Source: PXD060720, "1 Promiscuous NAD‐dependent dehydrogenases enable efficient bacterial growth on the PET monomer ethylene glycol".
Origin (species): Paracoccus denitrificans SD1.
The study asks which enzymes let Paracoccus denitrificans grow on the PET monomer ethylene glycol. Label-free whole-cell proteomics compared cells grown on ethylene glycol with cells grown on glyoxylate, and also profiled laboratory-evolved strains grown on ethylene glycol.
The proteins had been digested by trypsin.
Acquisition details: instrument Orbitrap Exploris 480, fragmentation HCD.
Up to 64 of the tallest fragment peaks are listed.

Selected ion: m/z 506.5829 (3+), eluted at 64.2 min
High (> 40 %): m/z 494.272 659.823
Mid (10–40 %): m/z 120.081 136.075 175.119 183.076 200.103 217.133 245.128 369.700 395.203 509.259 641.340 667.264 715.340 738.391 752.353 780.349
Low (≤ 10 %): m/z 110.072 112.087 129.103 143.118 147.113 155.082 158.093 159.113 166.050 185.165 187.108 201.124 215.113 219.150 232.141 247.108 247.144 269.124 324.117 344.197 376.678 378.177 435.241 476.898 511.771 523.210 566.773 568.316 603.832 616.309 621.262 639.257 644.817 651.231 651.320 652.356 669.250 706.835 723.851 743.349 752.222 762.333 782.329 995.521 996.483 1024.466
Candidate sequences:
* AQSVDSGLPFVYGR with a sodium ion in place of a proton (+21.982 Da) (unlocalised): 0.90
Source protein: 3-hydroxy-D-aspartate aldolase (bhcC, A1B8Z1)
Precursor neutral mass: 1516.727 Da
Annotated peaks:
659.823 y12++
494.272 y4
641.340 y5
395.203 y3
752.353 a8
738.391 y6
369.700 y6++
780.349 b8
217.133 int. PF-CO
200.103 b2
183.076 b2-NH3
715.340 y13-NH3++
667.264 b7
120.081 imm F
175.119 y1
245.128 int. PF
136.075 imm Y
616.309 y11++
566.773 y10++
159.113 int. SV-CO
232.141 y2
378.177 y3-NH3
1024.466 b10
995.521 y9
158.093 y1-NH3
723.851 y13++
324.117 int. SVD(+21.98)
344.197 int. PFV
269.124 b3-H2O
215.113 y2-NH3
187.108 int. SV
112.087 imm R-NH3
219.150 int. FV-CO
247.144 int. FV
523.210 b5
762.333 b8-H2O